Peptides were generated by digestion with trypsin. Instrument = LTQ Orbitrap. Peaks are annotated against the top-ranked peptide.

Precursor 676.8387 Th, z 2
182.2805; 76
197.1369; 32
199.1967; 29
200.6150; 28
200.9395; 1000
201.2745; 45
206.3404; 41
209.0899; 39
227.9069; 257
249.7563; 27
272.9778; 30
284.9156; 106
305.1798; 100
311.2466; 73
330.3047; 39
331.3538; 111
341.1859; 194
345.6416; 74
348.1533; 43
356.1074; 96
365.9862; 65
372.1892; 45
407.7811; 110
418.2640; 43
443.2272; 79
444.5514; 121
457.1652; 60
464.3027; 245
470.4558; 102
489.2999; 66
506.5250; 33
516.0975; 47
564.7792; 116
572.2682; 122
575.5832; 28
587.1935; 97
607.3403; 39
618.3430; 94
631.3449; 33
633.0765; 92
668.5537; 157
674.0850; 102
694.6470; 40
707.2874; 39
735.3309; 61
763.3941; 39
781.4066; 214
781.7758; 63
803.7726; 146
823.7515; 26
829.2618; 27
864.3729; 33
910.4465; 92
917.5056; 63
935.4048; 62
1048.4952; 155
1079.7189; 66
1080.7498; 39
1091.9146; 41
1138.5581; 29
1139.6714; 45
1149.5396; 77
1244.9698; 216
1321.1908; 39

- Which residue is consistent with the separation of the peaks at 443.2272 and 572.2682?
  That is a gap of 129.0410, so it matches glutamate (E) (residue mass 129.0426).

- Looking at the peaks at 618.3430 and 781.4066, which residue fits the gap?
  The gap comes to 163.0636. The residue that fits is tyrosine (Y), residue mass 163.0633.

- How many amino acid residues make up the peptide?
  Length: 12 residues.

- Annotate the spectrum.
  y3 +TGK at 305.1798; y4 +L at 418.2640; y5 +A at 489.2999; y6 +E at 618.3430; y7 +Y at 781.4066; y8 +E at 910.4465; y10++ +FA at 564.7792; b3 +(pyro)-QIF at 372.1892; b4 +A at 443.2272; b5 +E at 572.2682; b6 +Y at 735.3309; b7 +E at 864.3729; b8 +A at 935.4048; b9 +L at 1048.4952; b10 +T at 1149.5396; y7-H2O at 763.3941; int(FAE) at 348.1533

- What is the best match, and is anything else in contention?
  (pyro)-QIFAEYEALTGK - 0.99

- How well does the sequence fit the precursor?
  A theoretical m/z of 676.8403 puts the error at -2.3 ppm.